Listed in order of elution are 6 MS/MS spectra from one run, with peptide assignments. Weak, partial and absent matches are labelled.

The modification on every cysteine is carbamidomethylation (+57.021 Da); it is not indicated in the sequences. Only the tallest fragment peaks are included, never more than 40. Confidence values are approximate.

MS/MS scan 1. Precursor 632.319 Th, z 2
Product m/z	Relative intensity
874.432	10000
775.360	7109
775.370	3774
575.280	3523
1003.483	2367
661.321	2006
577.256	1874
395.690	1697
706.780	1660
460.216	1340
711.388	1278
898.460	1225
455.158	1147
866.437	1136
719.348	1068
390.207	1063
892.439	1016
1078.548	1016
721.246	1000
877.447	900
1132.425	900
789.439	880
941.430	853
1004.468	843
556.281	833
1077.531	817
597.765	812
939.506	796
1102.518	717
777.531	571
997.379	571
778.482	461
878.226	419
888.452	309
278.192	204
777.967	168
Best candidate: LFEVGGSPSNTR (strong, 90%)
Marked peaks: {"661.321": "y6", "775.370": "y8 +GG", "1003.483": "y10 +EV", "390.207": "b3 +LFE", "874.432": "b9", "460.216": "y4-NH3", "556.281": "y5-H2O"}

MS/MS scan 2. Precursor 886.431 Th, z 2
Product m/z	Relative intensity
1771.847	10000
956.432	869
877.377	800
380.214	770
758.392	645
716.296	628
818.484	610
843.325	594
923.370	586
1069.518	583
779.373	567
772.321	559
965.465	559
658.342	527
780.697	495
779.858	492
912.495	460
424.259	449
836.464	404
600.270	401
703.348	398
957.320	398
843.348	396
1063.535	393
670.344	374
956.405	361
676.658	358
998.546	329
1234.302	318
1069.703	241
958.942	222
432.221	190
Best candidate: TLQSICILAGDHCQR (strong, 90%)
Marked peaks: {"600.270": "y4", "772.321": "y6 +GD", "843.348": "y7 +A", "956.432": "y8 +L", "1069.518": "y9 +I", "779.373": "y13++", "703.348": "b6", "912.495": "b8-NH3"}

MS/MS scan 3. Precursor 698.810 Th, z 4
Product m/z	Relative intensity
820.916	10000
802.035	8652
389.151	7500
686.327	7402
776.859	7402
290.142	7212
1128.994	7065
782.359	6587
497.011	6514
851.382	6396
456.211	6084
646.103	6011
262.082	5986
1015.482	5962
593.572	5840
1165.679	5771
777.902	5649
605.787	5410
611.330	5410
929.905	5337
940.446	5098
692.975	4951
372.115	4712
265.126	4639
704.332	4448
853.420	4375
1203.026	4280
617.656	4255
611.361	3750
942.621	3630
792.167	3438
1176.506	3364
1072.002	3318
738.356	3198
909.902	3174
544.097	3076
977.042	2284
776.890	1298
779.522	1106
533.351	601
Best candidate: CEVFDDEEESKLTYTEIHQEYK (weak, 60%)
Marked peaks: {"704.332": "y5", "605.787": "y9++", "776.890": "y12++ +KLT", "1128.994": "y18++", "802.035": "y19+++ +F", "389.151": "b3 +CEV", "686.327": "y5-H2O", "940.446": "y15-H2O++", "262.082": "a2"}

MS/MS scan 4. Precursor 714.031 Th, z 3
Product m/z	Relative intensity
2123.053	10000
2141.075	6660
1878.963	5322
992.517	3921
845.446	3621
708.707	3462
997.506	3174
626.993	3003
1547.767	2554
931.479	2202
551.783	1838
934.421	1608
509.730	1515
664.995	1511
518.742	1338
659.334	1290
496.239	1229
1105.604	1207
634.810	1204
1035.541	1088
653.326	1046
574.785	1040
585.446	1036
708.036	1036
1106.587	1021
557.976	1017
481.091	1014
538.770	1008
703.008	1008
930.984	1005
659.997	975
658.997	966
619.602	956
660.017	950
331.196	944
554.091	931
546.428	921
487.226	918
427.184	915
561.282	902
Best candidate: FNGGGHINHTIFWTNLSPK (strong, 90%)
Marked peaks: {"331.196": "y3 +SPK", "845.446": "y7", "992.517": "y8 +F", "1105.604": "y9 +I", "1878.963": "y17", "626.993": "y17+++", "934.421": "b9", "574.785": "b11++ +TI", "997.506": "b18++", "930.984": "y17-H2O++", "931.479": "y17-NH3++", "509.730": "b10-NH3++", "708.036": "precursor-H2O+++"}

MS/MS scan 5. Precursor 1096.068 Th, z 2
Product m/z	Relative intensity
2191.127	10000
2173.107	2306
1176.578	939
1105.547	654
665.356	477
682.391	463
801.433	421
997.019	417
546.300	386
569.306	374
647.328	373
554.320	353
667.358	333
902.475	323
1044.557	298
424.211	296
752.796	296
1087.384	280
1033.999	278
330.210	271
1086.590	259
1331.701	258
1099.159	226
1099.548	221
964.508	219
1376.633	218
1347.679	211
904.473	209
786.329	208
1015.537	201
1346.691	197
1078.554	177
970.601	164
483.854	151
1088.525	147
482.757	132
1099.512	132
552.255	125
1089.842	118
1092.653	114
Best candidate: QAGIAQLYGIAGSTNVTGDQVK (strong, 90%)
Marked peaks: {"647.328": "y6", "1105.547": "y11", "1176.578": "y12 +A", "1346.691": "y14 +GI", "569.306": "b6", "682.391": "b7 +L", "902.475": "b9 +YG", "1015.537": "b10 +I", "1086.590": "b11 +A", "1331.701": "b14 +GST", "1088.525": "y11-NH3", "424.211": "b5-NH3", "665.356": "b7-NH3", "2191.127": "precursor"}

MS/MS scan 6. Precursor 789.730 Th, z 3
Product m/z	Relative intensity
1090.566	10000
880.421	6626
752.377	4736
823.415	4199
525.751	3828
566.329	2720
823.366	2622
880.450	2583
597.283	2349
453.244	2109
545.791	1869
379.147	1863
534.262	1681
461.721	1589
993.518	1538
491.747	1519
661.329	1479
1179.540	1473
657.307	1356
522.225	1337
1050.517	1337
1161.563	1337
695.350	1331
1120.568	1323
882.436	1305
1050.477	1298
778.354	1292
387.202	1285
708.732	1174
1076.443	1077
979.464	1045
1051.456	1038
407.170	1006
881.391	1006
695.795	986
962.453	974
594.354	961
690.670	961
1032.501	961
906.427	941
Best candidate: NFYGGNGIVGAQVPLGAGVAFACK (strong, 90%)
Marked peaks: {"695.350": "y6", "752.377": "y7 +G", "823.415": "y8 +A", "880.421": "y9 +G", "993.518": "y10 +L", "1090.566": "y11 +P", "545.791": "y11++", "823.366": "b8", "979.464": "b10 +VG", "1050.517": "b11 +A", "407.170": "b3-H2O", "962.453": "b10-NH3", "1032.501": "b11-H2O"}

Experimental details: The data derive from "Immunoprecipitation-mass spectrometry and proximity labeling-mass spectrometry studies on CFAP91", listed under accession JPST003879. The material is from Mus musculus. The study asks which proteins interact with or lie close to the radial spoke 3 protein CFAP91 in mouse testis and sperm. Testis lysates from wild-type mice and from Cfap91 knockout mice rescued with a CFAP91-BioID2-3xFLAG transgene were immunoprecipitated with anti-FLAG. Sperm from the same genotypes were biotin-labelled and streptavidin pull-downs were analysed by LC-MS/MS. The sample: method: nanoLC-MS/MS, timsTOF Pro. Proteolytic enzyme: trypsin.